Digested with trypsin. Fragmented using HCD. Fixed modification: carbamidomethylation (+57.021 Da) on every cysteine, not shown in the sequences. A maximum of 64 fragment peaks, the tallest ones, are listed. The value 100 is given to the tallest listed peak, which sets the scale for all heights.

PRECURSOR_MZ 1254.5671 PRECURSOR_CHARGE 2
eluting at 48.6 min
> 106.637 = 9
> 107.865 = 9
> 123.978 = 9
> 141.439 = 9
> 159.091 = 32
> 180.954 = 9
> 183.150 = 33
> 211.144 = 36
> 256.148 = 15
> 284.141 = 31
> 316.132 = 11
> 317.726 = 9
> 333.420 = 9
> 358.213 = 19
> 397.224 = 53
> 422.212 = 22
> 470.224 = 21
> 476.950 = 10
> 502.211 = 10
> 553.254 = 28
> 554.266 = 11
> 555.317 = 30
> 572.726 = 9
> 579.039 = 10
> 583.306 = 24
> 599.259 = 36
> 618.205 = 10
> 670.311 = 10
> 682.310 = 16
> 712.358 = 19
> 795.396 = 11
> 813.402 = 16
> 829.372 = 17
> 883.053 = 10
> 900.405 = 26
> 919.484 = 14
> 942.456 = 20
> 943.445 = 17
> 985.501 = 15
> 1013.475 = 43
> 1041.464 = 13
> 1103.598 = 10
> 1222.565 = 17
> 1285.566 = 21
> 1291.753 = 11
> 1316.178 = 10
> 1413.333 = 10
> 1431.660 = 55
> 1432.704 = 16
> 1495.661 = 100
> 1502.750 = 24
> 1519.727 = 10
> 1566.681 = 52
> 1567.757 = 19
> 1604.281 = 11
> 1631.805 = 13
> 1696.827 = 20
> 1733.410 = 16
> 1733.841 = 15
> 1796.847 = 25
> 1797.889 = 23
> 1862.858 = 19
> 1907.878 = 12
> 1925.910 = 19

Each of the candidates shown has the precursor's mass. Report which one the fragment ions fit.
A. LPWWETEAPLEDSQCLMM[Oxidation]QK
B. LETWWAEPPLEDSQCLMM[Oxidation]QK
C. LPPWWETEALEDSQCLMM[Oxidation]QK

The answer is A, LPWWETEAPLEDSQCLMM[Oxidation]QK. Matched b and y ions stand at 11 for A, 5 for B and 4 for C.

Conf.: highly likely
Explained peaks: [(422.212, "y3"), (553.254, "y4"), (1041.464, "y8"), (1495.661, "y12"), (1566.681, "y13"), (211.144, "b2"), (397.224, "b3"), (583.306, "b4"), (712.358, "b5"), (813.402, "b6"), (942.456, "b7"), (1013.475, "b8"), (358.213, "y3-CH4SO"), (1431.660, "y12-CH4SO"), (795.396, "b6-H2O"), (183.150, "a2"), (470.224, "internal-PWW"), (502.211, "internal-WWE"), (670.311, "internal-PLEDSQ"), (159.091, "imm. W")]